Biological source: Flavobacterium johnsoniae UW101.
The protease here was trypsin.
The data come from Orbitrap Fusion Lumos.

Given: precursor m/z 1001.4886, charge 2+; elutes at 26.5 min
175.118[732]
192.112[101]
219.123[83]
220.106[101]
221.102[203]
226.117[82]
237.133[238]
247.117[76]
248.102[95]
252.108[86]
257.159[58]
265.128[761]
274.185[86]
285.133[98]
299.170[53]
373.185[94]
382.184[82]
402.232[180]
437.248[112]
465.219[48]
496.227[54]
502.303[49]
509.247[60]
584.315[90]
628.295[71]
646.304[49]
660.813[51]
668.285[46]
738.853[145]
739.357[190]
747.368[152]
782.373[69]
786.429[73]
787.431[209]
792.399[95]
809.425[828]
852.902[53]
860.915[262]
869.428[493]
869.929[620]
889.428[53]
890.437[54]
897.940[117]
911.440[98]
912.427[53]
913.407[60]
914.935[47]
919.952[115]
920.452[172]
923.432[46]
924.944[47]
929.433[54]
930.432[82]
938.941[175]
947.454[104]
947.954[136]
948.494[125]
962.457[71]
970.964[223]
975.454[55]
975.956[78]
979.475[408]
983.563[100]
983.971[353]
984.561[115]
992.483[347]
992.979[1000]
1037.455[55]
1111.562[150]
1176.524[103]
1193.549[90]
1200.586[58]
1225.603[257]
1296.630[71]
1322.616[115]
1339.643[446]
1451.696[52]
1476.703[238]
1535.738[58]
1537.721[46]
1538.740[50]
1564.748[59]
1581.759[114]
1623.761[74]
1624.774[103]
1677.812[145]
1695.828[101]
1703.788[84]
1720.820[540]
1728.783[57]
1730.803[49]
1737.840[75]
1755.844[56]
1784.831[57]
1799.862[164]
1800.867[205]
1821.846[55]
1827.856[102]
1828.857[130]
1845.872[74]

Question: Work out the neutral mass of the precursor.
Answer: Neutral mass: 2000.963 Da; formula: (m/z − 1.00728) × 2.

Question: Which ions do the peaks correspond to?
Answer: p-17^2 at 992.979, y6 at 809.425, b2 at 265.128, y1 at 175.118, y13^2 M+1 at 869.929, y13-17 at 1720.820, y13^2 at 869.428, y10-17 at 1339.643, p-18^2 at 992.483, y13-17^2 at 860.915, y9-17 at 1225.603, a2 at 237.133, y11-17 at 1476.703, a14 M+1 at 1800.867, y11-17^2 M+1 at 739.357, y14^2 M+1 at 920.452, a14 at 1799.862, y11^2 at 747.368, y8-17 at 1111.562, y11-17^2 at 738.853, b14 M+1 at 1828.857, y7-17 at 948.494, y14^2 at 919.952, y3 at 437.248, b9-17 at 1176.524, y12-17 M+1 at 1624.774, b14 at 1827.856, y14-17^2 at 911.440, internal FH at 285.133, y6-17 at 792.399, internal PQF at 373.185, b9 at 1193.549, y4 at 584.315, y2 at 274.185, internal HN at 252.108, internal PFH at 382.184, internal PQ at 226.117, b2-18 at 247.117, y13 at 1737.840, y12-17 at 1623.761, b5-18 at 628.295, b4 at 509.247, y2-17 at 257.159, b13 at 1728.783, b8 at 1037.455, internal PFHN at 496.227, b5 at 646.304

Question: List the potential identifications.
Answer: (+26)-HTPFHNNYRPQFYVR
Confidence: 0.85